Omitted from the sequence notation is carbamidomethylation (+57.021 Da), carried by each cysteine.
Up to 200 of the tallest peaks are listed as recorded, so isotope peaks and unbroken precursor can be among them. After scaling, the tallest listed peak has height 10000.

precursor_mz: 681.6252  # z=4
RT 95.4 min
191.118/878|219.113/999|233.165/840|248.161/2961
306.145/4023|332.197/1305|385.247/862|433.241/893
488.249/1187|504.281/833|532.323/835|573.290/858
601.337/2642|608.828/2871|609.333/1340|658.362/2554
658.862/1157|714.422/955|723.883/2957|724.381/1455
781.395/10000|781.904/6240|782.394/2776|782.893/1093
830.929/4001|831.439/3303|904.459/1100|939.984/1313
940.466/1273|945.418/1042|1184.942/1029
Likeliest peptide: SAFLLSILAFVDMVARPSMGLAANTK
Estimated probability: 0.90
Lower-ranked matches: n/a
PTMs: none; Monoisotopic mass: 2722.4550 Da; Precursor error: +6.1 ppm; Intensity explained: 69%; Source protein: Monocarboxylate transporter 1 (Slc16a1, P53986); Organism: Mus musculus; Residues the ladder does not order: S1-F3, L4-L8, A15-L21, A23-N24, T25-K26
Fragment ions:
248.16	y2
433.24	y4
504.28	y5
608.83	y12^2
658.36	y13^2
723.88	y14^2
781.40	y15^2
830.93	y16^2
904.46	y17^2
939.98	y18^2
306.15	b3
601.34	b6-H2O
714.42	b7-H2O
191.12	int AF-CO
219.11	int AF
332.20	int AFL
385.25	int SILA
609.33	y12^2+i
658.86	y13^2+i
724.38	y14^2+i

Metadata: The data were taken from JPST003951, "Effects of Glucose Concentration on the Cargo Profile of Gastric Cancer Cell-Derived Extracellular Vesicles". Sample species: Mus musculus. The study asks how glucose availability shapes the cargo of extracellular vesicles released by gastric cancer cells. GAN-KP mouse gastric cancer cells were cultured in normal glucose, high glucose or long-term high glucose (a model of chronic diabetes), and EVs from the conditioned media were profiled by proteomics and transcriptomics. Recorded for this sample: strain: GAN-KP gastric cancer cells; material: extracellular vesicles from conditioned medium. Protease for the digest: trypsin. Spectra were acquired on Q Exactive.